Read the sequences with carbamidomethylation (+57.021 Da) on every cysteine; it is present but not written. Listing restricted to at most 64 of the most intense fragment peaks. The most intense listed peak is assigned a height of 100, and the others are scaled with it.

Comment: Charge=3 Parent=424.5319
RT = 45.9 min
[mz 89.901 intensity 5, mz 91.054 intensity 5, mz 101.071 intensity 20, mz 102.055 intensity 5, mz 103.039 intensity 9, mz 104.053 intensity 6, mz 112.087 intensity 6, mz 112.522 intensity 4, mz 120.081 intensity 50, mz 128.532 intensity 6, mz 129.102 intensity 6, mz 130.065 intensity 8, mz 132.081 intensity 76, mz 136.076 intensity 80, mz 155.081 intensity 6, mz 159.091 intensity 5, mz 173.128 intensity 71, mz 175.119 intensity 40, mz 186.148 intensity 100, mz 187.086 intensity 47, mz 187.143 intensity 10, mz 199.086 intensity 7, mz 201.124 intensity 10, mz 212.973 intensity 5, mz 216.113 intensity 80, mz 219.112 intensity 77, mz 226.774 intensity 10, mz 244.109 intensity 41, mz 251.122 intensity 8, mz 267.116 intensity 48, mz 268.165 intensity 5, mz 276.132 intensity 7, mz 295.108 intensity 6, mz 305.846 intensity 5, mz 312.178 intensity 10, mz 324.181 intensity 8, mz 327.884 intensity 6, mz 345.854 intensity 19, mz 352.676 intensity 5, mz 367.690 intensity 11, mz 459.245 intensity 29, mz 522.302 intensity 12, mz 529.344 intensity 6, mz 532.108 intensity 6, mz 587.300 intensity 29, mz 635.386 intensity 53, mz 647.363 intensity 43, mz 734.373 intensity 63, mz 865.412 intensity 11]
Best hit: GWYMFQFHR
Confidence in the match: 99%
Modified residues: none
Molecular formula: C62H78N16O12S
Precursor mass error: +2.6 ppm
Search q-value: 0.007
Protein: DNA (cytosine-5)-methyltransferase 3-like (Dnmt3l, Q9CWR8)
Position in protein: 293-301
Species: Mus musculus
Residues the ladder does not order: G1-W2
Peak assignments: y(1) = 175.119 | y(2) = 312.178 | y(3) = 459.245 | y(4) = 587.300 | y(5) = 734.373 | y(5)++ = 367.690 | y(6) = 865.412 | b(2) = 244.109 | a(2) = 216.113 | immonium Q = 101.071 | immonium M = 104.053 | immonium R-NH3 = 112.087 | immonium F = 120.081 | immonium Y = 136.076 | immonium W = 159.091

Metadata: The sample analysed here came from Mus musculus. Sample conditions: strain: embryonic stem cells; material: FLAG immunoprecipitate, gel band near 50 kDa; extract: anti-FLAG immunoprecipitation, in-gel trypsin/LysC digest. Proteolysis: trypsin. Acquisition was done on Q Exactive.